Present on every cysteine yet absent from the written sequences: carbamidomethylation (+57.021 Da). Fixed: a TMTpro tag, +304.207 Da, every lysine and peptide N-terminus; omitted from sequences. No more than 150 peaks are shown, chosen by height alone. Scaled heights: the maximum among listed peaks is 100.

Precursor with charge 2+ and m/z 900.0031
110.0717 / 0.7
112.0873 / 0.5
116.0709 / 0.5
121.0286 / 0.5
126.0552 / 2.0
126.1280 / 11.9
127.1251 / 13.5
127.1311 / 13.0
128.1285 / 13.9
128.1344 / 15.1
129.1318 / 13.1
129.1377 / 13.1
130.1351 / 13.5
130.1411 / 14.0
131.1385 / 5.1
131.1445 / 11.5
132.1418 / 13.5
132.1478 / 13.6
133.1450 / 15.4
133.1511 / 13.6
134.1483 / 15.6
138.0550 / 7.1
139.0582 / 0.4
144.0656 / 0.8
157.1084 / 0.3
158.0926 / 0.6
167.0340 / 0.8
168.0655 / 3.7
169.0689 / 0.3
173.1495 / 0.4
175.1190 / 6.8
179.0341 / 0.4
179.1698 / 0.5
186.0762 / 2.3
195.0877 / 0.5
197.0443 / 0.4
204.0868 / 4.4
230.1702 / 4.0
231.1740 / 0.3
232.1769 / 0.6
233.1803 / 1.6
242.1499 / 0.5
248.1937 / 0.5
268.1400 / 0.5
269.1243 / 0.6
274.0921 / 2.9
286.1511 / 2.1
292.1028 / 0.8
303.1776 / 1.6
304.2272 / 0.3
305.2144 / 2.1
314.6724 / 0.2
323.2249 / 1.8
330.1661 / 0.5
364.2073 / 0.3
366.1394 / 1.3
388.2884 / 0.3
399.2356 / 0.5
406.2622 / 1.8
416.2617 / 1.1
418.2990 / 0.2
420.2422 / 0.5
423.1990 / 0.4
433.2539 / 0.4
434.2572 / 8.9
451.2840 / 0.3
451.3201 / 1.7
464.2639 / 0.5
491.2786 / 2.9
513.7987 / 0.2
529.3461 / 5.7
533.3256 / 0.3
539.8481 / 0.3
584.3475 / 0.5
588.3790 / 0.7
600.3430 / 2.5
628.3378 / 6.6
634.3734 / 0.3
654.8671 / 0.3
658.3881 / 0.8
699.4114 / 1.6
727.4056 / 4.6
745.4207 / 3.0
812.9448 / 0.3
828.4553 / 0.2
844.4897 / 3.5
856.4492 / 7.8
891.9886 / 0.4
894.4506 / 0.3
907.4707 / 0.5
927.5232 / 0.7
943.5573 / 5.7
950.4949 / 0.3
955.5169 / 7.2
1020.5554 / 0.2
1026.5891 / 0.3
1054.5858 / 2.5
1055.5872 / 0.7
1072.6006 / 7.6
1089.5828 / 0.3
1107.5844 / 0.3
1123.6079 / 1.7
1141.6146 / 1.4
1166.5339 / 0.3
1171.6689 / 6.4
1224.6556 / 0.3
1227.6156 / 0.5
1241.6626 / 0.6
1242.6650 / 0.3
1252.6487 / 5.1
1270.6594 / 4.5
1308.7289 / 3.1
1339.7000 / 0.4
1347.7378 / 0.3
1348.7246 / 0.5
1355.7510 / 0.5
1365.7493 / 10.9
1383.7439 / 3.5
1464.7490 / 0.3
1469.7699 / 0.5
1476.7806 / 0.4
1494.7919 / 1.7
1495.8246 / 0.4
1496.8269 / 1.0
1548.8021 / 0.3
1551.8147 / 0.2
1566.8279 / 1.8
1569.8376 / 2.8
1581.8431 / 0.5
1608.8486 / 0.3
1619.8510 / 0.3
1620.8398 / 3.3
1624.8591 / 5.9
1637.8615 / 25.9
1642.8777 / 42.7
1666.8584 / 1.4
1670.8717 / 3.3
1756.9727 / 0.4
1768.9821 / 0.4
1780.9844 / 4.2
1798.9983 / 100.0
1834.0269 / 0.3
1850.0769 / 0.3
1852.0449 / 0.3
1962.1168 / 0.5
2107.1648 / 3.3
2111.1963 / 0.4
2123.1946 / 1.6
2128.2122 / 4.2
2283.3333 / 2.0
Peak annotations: 175.1190 = y1 +R; 303.1776 = y2 +Q; 416.2617 = y3 +I; 529.3461 = y4 +L; 658.3881 = y5 +E; 745.4207 = y6 +S; 844.4897 = y7 +V; 943.5573 = y8 +V; 1072.6006 = y9 +E; 1171.6689 = y10 +V; 1308.7289 = y11 +H; 654.8671 = y11^2+; 1365.7493 = y12 +G; 434.2572 = b1 +E; 491.2786 = b2 +G; 628.3378 = b3 +H; 727.4056 = b4 +V; 856.4492 = b5 +E; 955.5169 = b6 +V; 1054.5858 = b7 +V; 1141.6146 = b8 +S; 1270.6594 = b9 +E; 1383.7439 = b10 +L; 1496.8269 = b11 +I; 812.9448 = b12^2+ +Q; 157.1084 = y1-18; 158.0926 = y1-17; 286.1511 = y2-17; 399.2356 = y3-17; 364.2073 = y6-18^2+; 1347.7378 = y12-18; 1348.7246 = y12-17; 1123.6079 = b8-18; 1252.6487 = b9-18; 406.2622 = a1; 600.3430 = a3; 699.4114 = a4; 828.4553 = a5; 927.5232 = a6; 1026.5891 = a7; 1242.6650 = a9; 1355.7510 = a10; 1798.9983 = prec; 330.1661 = internal SEL; 423.1990 = internal GHVE; 110.0717 = imm. H; 112.0873 = imm. R-17; 305.2144 = whole tag; 126.1280 = reporter ion; 127.1251 = reporter ion; 127.1311 = reporter ion; 128.1285 = reporter ion; 128.1344 = reporter ion; 129.1318 = reporter ion; 129.1377 = reporter ion; 130.1351 = reporter ion; 130.1411 = reporter ion; 131.1385 = reporter ion; 131.1445 = reporter ion; 132.1418 = reporter ion; 132.1478 = reporter ion; 133.1450 = reporter ion; 133.1511 = reporter ion; 134.1483 = reporter ion; 1055.5872 = b7 isotope
Sequences that fit: {"EGHVEVVSELIQR": "very strong"}
Modifications: only the fixed ones
Formula: C72[13C]7H132N20[15N]2O25
Calculated mass: 1797.9910 Da
Error: +0.4 ppm
Matched intensity: 73%
Cleavages seen: 12 of 12
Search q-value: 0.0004
From protein: Ankyrin-3 isoform X22 (ANK3, A0A9F5N0V8)
Location: 84-96
Species: Python bivittatus
Neutral mass: 1797.992 Da

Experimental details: The analysed material came from Python bivittatus. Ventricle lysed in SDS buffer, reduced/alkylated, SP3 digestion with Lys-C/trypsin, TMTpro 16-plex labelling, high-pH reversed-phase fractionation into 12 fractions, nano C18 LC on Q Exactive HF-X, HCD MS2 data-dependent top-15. Recorded for this sample: material: heart ventricle tissue; mixed: pooled feeding timepoints (TMT multiplex). Proteins were subjected to digestion with trypsin. Tandem mass spectra were obtained on Q Exactive HF-X. These are deconvoluted peaks, so an ion of higher charge, the precursor included, can appear at its 1+ m/z.